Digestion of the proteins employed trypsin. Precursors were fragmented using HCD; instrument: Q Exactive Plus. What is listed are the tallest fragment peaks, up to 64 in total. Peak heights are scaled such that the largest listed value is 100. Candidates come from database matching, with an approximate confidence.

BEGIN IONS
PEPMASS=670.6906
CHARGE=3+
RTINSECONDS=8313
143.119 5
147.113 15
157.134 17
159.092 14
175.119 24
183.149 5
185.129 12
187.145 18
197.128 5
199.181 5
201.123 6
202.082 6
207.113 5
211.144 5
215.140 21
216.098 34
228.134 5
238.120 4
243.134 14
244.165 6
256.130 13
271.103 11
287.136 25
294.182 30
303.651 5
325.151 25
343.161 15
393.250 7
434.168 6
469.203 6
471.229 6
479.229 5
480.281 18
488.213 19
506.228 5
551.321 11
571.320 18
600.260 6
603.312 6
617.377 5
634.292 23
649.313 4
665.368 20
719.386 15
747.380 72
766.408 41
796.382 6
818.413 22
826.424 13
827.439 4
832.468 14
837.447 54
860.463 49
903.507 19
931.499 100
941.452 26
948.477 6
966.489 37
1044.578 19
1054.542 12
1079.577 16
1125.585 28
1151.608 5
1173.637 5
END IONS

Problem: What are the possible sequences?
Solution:
1) ARNEYLLALEATNASVFK, 99%

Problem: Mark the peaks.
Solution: [(931.499, "b8"), (747.380, "b6"), (837.447, "y8"), (860.463, "b7"), (766.408, "y7"), (966.489, "y9"), (216.098, "internal-TN"), (294.182, "y2"), (287.136, "internal-ATN"), (634.292, "b5"), (215.140, "internal-LE-CO"), (665.368, "y6"), (903.507, "a8"), (1044.578, "b9"), (480.281, "y4"), (157.134, "internal-LA-CO"), (1079.577, "y10"), (147.113, "y1"), (719.386, "a6"), (243.134, "internal-LE"), (832.468, "a7"), (826.424, "y15-NH3 2+"), (185.129, "internal-LA"), (551.321, "y5"), (393.250, "y3"), (948.477, "y9-H2O"), (471.229, "b4"), (197.128, "y3 2+"), (1173.637, "b10")]

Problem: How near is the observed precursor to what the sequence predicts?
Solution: The m/z calculates to 670.6933, so the error is -4.1 ppm.

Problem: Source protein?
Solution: SLIT-ROBO Rho GTPase-activating protein 2 (Srgap2, Q91Z67), residues 249 to 266.

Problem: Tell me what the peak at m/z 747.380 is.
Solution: The ion at m/z 747.380 is b6, corresponding to the first 6 residues (ARNEYL), charge 1+.

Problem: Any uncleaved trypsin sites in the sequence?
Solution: Yes, 1; the enzyme did not cut after R2.